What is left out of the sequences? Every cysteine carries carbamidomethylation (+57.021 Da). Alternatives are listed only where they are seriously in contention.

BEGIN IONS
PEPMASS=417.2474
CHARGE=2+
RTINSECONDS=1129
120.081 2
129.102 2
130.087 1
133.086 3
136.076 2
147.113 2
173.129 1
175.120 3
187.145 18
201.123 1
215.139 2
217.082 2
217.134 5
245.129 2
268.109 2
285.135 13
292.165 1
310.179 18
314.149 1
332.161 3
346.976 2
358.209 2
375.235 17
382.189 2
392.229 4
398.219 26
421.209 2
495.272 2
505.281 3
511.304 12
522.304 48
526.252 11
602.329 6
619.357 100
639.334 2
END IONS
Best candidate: TLPFSIR - 98%
Molecular formula: C39H64N10O10; Mass error: -0.5 ppm; Cleavages seen: 4 of 6; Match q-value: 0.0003; Precursor neutral mass: 832.480 Da; Order taken from the database: T1-L2, S5-I6
Annotated peaks: 175.120 (y1), 375.235 (y3), 522.304 (y4), 619.357 (y5), 310.179 (y5^2+), 215.139 (b2), 358.209 (y3-NH3), 505.281 (y4-NH3), 602.329 (y5-NH3), 187.145 (a2), 173.129 (SI-CO internal), 201.123 (SI internal), 217.134 (PF-CO internal), 245.129 (PF internal), 314.149 (PFS-H2O internal), 332.161 (PFS internal), 120.081 (imm. F)

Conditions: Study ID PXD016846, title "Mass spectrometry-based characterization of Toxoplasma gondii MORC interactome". The study's record names Toxoplasma gondii RH and Toxoplasma gondii PRU. Experimental condition: genotype: HA-Flag-tagged MORC, ku80 knockout; material: parasite cell extract, affinity purified eluate gel band; treatment: anti-FLAG pull-down of MORC. Protease: trypsin.